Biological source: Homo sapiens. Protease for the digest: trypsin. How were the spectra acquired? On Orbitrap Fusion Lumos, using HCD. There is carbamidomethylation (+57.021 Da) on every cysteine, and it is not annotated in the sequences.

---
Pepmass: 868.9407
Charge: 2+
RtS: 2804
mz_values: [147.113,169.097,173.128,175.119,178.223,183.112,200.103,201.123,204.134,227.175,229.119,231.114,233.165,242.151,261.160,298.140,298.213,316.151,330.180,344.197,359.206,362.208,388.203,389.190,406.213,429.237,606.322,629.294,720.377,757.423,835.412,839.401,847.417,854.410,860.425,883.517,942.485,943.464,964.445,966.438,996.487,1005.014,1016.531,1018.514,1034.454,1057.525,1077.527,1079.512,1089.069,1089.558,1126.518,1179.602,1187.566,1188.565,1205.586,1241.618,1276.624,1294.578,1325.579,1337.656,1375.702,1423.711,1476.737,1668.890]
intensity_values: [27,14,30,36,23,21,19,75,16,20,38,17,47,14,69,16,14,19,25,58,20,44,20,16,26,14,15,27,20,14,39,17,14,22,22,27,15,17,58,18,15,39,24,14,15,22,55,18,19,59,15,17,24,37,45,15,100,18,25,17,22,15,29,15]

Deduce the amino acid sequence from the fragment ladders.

The precursor sits at m/z 868.9407 with charge 2+, so the neutral mass is 1735.867 Da.

y ions: C-terminus first, starting mass water plus a proton (19.018):
y1 147.113: +128.095 = K
y3 406.213: +259.100 = a gap, perhaps C(+57.02) + V, or M + Q
y5 606.322: +200.109 = a gap, perhaps L/I + S, or T + V
y6 720.377: +114.055 = N
y7 835.412: +115.035 = D
y8 964.445: +129.033 = E
y9 1077.527: +113.082 = L/I
y10 1205.586: +128.059 = Q
y11 1276.624: +71.038 = A
y12 1375.702: +99.078 = V
y13 1476.737: +101.035 = T
Beyond the last y ion, up to the whole peptide (MH+): 260.14 = a gap, perhaps F + L/I, or L/I + M(+15.99)

Series: b; read from: N-terminus; start: a proton (1.007):
b2 261.160: +260.153 = a gap, perhaps F + L/I
b3 362.208: +101.048 = T

These singly charged ions give only part of the sequence: [gap 260.153]TVAQLEDN[gap 200.109][gap 259.100]K. L stands for leucine or isoleucine, which have the same mass.

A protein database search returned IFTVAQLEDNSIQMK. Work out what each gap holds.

260.153 Da is IF, whose residues add up to 260.152.
200.109 Da is SI, whose residues add up to 200.116.
259.100 Da is QM, whose residues add up to 259.099.
Total: 1735.881 Da calculated, 1735.867 Da from the precursor.

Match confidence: 90%
Marked peaks: y1 = 147.113, y3 = 406.213, y5 = 606.322, y6 = 720.377, y7 = 835.412, y8 = 964.445, y9 = 1077.527, y10 = 1205.586, y11 = 1276.624, y12 = 1375.702, y13 = 1476.737, b2 = 261.160, b3 = 362.208, y3-H2O = 388.203, y3-NH3 = 389.190, y10-H2O = 1187.566, y10-NH3 = 1188.565, b3-H2O = 344.197, a2 = 233.165, p-NH3++ = 860.425, int(TV-CO) = 173.128, int(TV-H2O) = 183.112, int(AQ) = 200.103, int(TV) = 201.123, int(QL) = 242.151